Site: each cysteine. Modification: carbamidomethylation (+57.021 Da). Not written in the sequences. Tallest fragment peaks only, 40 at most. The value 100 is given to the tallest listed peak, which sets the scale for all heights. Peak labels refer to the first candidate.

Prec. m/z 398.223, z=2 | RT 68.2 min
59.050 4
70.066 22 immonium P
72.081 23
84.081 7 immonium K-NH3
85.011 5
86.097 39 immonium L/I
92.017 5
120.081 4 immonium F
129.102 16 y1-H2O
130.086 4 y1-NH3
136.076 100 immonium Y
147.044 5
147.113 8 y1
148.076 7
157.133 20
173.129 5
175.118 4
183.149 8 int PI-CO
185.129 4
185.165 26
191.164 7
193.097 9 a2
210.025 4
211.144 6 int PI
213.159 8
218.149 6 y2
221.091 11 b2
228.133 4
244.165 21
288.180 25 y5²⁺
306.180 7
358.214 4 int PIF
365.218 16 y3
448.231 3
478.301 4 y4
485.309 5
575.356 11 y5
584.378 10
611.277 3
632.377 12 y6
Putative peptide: YGPIFAK
Posterior probability: 0.99
Molecular formula: C40H58N8O9 | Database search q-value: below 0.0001

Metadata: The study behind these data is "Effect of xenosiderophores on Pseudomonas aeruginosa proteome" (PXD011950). Derived from Pseudomonas aeruginosa PAO1. Sample details: strain: PAO1; material: cell lysate; medium: iron-starvation medium. Protease used: trypsin. What were the spectra measured on? Q Exactive.